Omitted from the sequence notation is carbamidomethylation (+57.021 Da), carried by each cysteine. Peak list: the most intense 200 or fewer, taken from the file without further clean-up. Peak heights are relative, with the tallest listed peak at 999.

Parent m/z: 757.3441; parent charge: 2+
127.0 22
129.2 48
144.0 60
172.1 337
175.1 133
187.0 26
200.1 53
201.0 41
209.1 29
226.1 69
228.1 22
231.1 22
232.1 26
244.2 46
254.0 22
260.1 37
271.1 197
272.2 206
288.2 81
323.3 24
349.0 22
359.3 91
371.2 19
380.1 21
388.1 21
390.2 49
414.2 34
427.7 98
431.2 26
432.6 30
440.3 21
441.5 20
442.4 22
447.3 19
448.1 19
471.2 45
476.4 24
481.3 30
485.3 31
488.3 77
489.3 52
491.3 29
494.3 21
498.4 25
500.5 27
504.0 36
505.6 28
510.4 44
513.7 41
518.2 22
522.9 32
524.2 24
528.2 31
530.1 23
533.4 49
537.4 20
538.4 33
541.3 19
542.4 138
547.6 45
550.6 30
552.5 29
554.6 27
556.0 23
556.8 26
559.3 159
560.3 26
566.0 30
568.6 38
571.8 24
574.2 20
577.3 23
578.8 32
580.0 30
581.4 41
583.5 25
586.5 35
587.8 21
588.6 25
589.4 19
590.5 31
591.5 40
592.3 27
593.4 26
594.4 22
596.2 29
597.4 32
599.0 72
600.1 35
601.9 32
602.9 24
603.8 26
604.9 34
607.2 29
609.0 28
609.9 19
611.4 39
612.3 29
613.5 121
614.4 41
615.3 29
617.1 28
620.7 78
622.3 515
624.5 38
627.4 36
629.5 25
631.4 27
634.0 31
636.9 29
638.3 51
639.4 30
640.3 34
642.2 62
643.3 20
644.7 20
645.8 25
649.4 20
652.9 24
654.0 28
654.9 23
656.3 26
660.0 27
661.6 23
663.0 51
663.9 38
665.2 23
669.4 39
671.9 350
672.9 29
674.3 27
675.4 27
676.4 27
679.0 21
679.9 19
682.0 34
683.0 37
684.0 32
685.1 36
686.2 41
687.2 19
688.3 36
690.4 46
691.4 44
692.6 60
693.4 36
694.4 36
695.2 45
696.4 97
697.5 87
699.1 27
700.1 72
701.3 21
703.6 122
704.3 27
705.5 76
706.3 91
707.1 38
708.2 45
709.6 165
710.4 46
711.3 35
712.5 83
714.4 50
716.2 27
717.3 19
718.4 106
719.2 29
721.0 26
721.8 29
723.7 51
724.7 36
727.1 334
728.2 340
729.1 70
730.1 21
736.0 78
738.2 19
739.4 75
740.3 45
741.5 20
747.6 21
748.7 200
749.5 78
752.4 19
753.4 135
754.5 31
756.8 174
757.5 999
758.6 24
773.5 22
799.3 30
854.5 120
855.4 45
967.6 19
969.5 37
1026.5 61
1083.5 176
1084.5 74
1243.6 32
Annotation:
mz,ion
175.1,y1 +R
288.2,y2 +I
359.3,y3 +A
559.3,y5 +AE
696.4,y6 +H
753.4,y7 +G
854.5,y8 +T
427.7,y8 2+
969.5,y9 +D
1083.5,y11 +GG
1243.6,y12 +C
622.3,y12 2+
671.9,y13 2+ +V
172.1,b1 +[Carbamyl]-Q
271.1,b2 +V
431.2,b3 +C
541.3,y5-H2O
414.2,b3-NH3
528.2,b5-NH3
642.2,b6-H2O
144.0,a1
542.4,y11 2+ or y5-NH3
748.7,parent-H2O 2+
560.3,y5 M+1
754.5,y7 M+1
855.4,y8 M+1
1084.5,y11 M+1
Likeliest peptide: [Carbamyl]-QVCGGDTGHAEAIR
Probability: 90%
Competing matches: none in contention
Calculated monoisotopic mass: 1512.6739 Da; Matched intensity: 29%; Backbone bonds with an ion: 11 of 13; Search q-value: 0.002; Protein: Peptide methionine sulfoxide reductase MsrA (msrA, A0ABU5LT10); Precursor neutral mass: 1512.674 Da; Stretches of unproven order: A10-E11

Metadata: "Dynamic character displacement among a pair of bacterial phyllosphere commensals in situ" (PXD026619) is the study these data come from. Species in the dataset: Rhizobium sp. Leaf68 and Sphingomonas sp. Leaf257. The proteins underwent trypsin digestion. The fragmentation method was HCD, and the measurements were made on Orbitrap Fusion. The fragment scans are low resolution (about ±0.5 m/z).